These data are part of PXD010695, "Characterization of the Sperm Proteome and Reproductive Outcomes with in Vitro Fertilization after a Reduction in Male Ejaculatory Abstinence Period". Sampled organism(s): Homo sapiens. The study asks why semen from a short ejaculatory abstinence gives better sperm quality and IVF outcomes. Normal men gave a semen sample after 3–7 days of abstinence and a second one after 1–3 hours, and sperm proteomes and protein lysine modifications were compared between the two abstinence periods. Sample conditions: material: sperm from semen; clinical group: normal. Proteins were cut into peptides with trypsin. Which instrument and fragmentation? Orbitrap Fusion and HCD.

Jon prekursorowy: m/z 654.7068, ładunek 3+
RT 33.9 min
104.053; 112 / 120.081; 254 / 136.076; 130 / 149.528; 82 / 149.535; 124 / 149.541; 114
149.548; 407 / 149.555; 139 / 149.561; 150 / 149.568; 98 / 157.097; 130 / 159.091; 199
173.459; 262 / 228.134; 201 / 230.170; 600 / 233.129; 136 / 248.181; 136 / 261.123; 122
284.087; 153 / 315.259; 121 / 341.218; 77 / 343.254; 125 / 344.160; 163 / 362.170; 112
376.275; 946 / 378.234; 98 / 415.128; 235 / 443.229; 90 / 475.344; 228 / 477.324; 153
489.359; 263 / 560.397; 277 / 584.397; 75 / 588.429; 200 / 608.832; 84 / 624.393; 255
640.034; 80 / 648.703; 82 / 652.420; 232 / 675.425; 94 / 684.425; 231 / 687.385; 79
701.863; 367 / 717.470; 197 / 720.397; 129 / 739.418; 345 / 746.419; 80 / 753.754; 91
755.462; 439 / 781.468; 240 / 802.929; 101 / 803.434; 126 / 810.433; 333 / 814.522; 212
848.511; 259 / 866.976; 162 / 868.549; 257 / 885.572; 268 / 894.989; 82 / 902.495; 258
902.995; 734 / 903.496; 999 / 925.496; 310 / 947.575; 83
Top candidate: [TMT6plex]-IGALTYFAQADALK[TMT6plex] and a sodium ion in place of a proton (+21.982 Da), position not fixed by the fragments
Posterior probability: 0.90
Taxon: Homo sapiens; Precursor neutral mass: 1961.099 Da
Assignments: y1 = 376.275, cleaved tag = 230.170, y13 2+ = 810.433, y3 = 560.397, y2 = 489.359, b6 = 848.511, F immonium = 120.081, Y immonium = 136.076, b1 = 343.254, a1 = 315.259, prec-H2O 3+ = 648.703, b4 = 584.397